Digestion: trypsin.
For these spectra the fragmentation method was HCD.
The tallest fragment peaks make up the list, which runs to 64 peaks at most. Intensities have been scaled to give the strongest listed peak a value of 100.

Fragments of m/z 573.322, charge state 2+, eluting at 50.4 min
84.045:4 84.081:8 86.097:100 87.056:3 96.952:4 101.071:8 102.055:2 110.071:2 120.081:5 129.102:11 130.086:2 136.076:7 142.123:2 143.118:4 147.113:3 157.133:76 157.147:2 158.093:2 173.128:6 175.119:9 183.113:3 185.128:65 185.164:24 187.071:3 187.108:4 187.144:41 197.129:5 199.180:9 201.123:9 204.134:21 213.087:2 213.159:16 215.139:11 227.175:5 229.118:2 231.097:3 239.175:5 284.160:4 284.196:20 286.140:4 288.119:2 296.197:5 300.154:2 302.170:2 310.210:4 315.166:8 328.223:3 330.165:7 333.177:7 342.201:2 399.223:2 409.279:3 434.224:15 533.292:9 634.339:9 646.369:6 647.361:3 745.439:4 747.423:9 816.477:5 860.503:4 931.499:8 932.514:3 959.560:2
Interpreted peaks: y1 +R 175.119, y5 646.369, y6 +V 745.439, y7 +A 816.477, y8 +D 931.499, b2 +TL 215.139, b3 +D 330.165, y1-NH3 158.093, b2-H2O 197.129, a2 187.144, a3 302.170, internal-AVL 284.196, internal-DAV 286.140, internal-LDA 300.154, internal-LDAV 399.223, immonium L/I 86.097, immonium N 87.056
Peptide: TLDAVLLNMR
Confidence: almost certain
Elemental formula: C49H88N14O15S; Bonds covered: 5 of 9; Measured neutral mass: 1144.629 Da